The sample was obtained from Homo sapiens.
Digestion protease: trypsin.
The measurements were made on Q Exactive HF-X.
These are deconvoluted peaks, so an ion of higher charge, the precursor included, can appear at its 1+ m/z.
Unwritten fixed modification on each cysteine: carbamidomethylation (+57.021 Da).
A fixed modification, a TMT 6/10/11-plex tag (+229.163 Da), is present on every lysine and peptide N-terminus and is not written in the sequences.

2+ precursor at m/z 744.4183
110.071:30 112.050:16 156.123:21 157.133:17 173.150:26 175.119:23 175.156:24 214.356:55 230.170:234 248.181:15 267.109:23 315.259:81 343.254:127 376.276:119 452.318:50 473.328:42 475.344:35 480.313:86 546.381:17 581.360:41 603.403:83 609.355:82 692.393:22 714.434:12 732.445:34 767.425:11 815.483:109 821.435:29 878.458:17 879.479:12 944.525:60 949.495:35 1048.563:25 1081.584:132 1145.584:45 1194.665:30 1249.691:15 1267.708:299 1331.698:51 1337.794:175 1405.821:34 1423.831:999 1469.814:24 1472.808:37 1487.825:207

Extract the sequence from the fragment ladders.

Since the precursor at m/z 744.4183 has charge 2+, its neutral mass is 1486.822 Da.

With water plus a proton (19.018) as the starting point, the y ladder from the C-terminus reads:
y1 376.276: +357.258 = K(+229.16)
y2 475.344: +99.068 = V
y3 546.381: +71.037 = A
y4 603.403: +57.022 = G
y5 732.445: +129.042 = E
y6 879.479: +147.034 = M(+15.99)
y8 1145.584: +266.105 = possibly E + H
Beyond the last y ion, up to the whole peptide (MH+): 342.25 = L/I with the terminal +229.16

The b series goes from the N-terminus, and its starting value is a proton (1.007):
b1 343.254: +342.247 = L/I with the terminal +229.16
b2 480.313: +137.059 = H
b3 609.355: +129.042 = E

Calculated mass 1486.822 Da; matched peptide LHEM(ox)EGAVK. Telling L from I takes more than these masses.

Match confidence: near certain, 99%
Fragment assignments: immonium H = 110.071, whole tag = 230.170, a1 = 315.259, b1 = 343.254, y1 = 376.276, a2 = 452.318, y2 = 475.344, b2 = 480.313, y3 = 546.381, a3 = 581.360, y4 = 603.403, b3 = 609.355, b4-CH4SO = 692.393, y5-H2O = 714.434, y5 = 732.445, y6-CH4SO = 815.483, b5-CH4SO = 821.435, b6-CH4SO = 878.458, y6 = 879.479, y7-CH4SO = 944.525, b7-CH4SO = 949.495, b8-CH4SO = 1048.563, y8-CH4SO = 1081.584, y8 = 1145.584, parent = 1487.825